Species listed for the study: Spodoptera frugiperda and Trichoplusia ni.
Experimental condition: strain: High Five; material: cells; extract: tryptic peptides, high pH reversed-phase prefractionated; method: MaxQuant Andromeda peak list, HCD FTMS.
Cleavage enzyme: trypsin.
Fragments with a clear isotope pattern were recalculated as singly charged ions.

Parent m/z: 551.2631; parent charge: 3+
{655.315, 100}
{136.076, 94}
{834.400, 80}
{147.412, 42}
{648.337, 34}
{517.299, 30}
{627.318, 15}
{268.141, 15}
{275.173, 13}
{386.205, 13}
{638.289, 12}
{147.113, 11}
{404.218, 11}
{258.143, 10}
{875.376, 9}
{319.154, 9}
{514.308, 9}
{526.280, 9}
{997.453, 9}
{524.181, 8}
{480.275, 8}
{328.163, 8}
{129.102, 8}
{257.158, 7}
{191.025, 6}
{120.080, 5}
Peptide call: QRPGSEYGEMIEQK, 0.99
Chemical formula: C69H110N20O25S
Precursor mass error: +0.2 ppm
Matched intensity: 83%
Bonds covered: 8 of 13
Source protein: UMP-CMP kinase (LOC113505327, A0A7E5WT56)
Position in protein: 58-71
Order not shown by the fragments: Q1-S5, G8-E9
Peak assignments:
mz,ion
147.113,y1 +K
275.173,y2 +Q
404.218,y3 +E
517.299,y4 +I
648.337,y5 +M
834.400,y7 +GE
997.453,y8 +Y
526.280,b5
655.315,b6 +E
328.163,b6^2+
129.102,y1-18
258.143,y2-17
386.205,y3-18
268.141,b2-17
638.289,b6-17
319.154,b6-18^2+
627.318,a6
136.076,imm Y